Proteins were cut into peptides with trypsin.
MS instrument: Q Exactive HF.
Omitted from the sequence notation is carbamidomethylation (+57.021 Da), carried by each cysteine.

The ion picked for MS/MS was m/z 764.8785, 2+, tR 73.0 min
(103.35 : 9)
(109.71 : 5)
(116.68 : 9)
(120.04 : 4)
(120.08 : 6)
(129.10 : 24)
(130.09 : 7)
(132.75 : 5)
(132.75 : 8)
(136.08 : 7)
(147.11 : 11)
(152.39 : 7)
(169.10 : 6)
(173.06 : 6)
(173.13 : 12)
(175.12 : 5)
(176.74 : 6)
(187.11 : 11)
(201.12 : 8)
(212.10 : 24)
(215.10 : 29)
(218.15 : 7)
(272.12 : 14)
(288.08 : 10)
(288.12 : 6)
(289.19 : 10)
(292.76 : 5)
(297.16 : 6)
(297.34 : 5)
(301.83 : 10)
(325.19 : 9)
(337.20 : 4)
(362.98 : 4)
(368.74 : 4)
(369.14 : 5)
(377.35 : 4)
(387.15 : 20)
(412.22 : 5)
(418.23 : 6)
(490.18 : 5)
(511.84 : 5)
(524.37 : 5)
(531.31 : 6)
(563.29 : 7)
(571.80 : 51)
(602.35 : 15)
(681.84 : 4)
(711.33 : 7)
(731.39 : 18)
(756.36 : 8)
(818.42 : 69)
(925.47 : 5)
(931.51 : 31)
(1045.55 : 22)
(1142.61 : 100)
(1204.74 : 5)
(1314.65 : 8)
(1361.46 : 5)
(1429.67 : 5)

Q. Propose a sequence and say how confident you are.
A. VDGDPNLSAALEEAK (85%)

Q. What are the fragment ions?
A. {"y1-H2O+": 129.10, "y1-NH3+": 130.09, "y1+": 147.11, "int(DG)": 173.06, "a2+": 187.11, "y2-NH3+": 201.12, "int(PN)": 212.10, "b2+": 215.10, "y2+": 218.15, "b3+": 272.12, "int(DGD)": 288.08, "int(PNL)": 325.19, "b4-H2O+": 369.14, "b4+": 387.15, "int(PNLS)": 412.22, "y11-NH3++": 563.29, "y11++": 571.80, "b7+": 711.33, "y7+": 731.39, "p-NH3++": 756.36, "y8+": 818.42, "y9+": 931.51, "y10+": 1045.55, "y11+": 1142.61, "y13+": 1314.65, "y14+": 1429.67}